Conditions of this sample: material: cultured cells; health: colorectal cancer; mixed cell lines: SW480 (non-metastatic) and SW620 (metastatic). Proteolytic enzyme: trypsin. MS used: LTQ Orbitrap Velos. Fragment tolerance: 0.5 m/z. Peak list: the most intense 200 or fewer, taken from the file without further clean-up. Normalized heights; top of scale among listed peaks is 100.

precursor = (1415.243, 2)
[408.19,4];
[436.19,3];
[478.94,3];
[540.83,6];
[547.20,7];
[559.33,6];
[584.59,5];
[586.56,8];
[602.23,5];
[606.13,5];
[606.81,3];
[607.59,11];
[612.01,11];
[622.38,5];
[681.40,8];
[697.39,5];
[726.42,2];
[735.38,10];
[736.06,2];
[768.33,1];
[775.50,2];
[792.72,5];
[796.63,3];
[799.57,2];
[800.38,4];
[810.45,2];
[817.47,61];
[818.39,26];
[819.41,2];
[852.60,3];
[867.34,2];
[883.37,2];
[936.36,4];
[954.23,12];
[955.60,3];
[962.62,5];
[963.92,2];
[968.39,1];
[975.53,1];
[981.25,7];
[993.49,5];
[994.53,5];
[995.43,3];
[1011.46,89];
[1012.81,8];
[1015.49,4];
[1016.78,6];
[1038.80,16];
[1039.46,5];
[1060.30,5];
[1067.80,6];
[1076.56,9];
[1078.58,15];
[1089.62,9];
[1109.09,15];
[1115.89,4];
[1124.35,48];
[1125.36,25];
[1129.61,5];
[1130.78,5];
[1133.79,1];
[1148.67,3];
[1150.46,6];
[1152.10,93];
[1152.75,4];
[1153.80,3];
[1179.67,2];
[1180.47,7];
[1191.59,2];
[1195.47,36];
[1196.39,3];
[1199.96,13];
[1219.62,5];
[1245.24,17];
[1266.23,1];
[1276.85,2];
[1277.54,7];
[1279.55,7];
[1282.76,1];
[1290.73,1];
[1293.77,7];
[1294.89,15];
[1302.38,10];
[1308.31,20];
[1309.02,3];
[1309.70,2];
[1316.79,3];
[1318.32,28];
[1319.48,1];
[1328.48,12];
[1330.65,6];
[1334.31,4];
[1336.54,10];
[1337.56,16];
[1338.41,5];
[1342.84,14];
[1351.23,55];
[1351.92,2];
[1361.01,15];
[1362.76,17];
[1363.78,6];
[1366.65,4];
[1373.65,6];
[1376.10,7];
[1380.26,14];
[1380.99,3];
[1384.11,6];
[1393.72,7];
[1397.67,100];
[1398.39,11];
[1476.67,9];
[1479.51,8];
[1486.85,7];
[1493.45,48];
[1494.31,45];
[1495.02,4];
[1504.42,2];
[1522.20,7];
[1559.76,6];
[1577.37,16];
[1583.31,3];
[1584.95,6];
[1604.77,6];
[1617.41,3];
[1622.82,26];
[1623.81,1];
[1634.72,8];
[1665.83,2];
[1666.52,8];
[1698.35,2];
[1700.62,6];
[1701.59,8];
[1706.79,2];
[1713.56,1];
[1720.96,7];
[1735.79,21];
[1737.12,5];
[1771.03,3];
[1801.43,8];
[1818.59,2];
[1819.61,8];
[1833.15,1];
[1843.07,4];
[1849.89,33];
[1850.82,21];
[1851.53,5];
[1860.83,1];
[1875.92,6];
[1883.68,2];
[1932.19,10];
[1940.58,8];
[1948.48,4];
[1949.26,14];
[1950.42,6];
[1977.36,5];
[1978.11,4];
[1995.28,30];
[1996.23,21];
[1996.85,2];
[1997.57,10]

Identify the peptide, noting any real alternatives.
{"ELGLNPEKVNIEGGAIALGHPLGASGC(cam)R": "99%"}

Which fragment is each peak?
| m/z | ion |
|---|---|
| 817.47 | y8 |
| 954.23 | y9 |
| 1011.46 | y10 |
| 1124.35 | y11 |
| 1195.47 | y12 |
| 1493.45 | y16 |
| 1622.82 | y17 |
| 1735.79 | y18 |
| 1849.89 | y19 |
| 1152.10 | y23^2 |
| 1336.54 | b12 |
| 1393.72 | b13 |
| 1634.72 | b16 |
| 1875.92 | b19 |
| 936.36 | y9-H2O |
| 1476.67 | y16-NH3 |
| 1604.77 | y17-H2O |
| 606.13 | b6-H2O |
| 735.38 | b7-H2O |
| 1076.56 | b10-H2O |
| 1179.67 | a11 |
| 818.39 | y8 M+1 |
| 1125.36 | y11 M+1 |
| 1196.39 | y12 M+1 |
| 1494.31 | y16 M+1 |
| 1623.81 | y17 M+1 |
| 1850.82 | y19 M+1 |

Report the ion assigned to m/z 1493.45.
The peak at m/z 1493.45 belongs to y16, i.e. the last 16 residues (GGAIALGHPLGASGCR), charge 1+.